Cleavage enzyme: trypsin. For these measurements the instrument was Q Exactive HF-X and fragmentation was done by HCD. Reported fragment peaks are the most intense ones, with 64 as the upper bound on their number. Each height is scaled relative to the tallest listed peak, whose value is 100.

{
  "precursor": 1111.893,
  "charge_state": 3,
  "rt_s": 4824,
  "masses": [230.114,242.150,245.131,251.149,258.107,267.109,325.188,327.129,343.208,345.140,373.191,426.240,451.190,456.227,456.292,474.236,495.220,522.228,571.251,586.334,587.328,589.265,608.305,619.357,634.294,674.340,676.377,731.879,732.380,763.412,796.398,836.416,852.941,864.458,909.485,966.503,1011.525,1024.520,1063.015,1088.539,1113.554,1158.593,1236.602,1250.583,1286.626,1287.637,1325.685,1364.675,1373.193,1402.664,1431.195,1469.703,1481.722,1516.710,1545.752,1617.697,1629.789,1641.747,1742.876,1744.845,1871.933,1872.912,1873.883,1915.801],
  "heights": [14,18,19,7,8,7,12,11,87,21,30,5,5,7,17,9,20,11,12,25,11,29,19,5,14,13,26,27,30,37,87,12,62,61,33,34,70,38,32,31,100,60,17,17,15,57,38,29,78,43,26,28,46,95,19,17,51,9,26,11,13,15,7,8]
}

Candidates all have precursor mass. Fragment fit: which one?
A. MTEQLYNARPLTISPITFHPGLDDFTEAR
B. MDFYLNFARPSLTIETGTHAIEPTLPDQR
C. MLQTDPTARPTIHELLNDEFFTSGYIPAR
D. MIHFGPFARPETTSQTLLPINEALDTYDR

(C)

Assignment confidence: almost certain
Ions assigned: [(343.208, "y3"), (456.292, "y4"), (619.357, "y5"), (676.377, "y6"), (763.412, "y7"), (864.458, "y8"), (1011.525, "y9"), (1158.593, "y10"), (1287.637, "y11"), (1402.664, "y12"), (1516.710, "y13"), (1629.789, "y14"), (1742.876, "y15"), (1871.933, "y16"), (1373.193, "y24²⁺"), (245.131, "b2"), (373.191, "b3"), (474.236, "b4"), (589.265, "b5"), (1325.685, "b12"), (731.879, "b13²⁺"), (796.398, "b14²⁺"), (852.941, "b15²⁺"), (909.485, "b16²⁺"), (966.503, "b17²⁺"), (1088.539, "b19²⁺"), (456.227, "b4-H2O"), (571.251, "b5-H2O"), (230.114, "internal QT"), (242.150, "internal LQ"), (251.149, "internal IH"), (267.109, "internal HE"), (327.129, "internal QTD-H2O"), (345.140, "internal QTD"), (732.380, "b13²⁺ isotope")]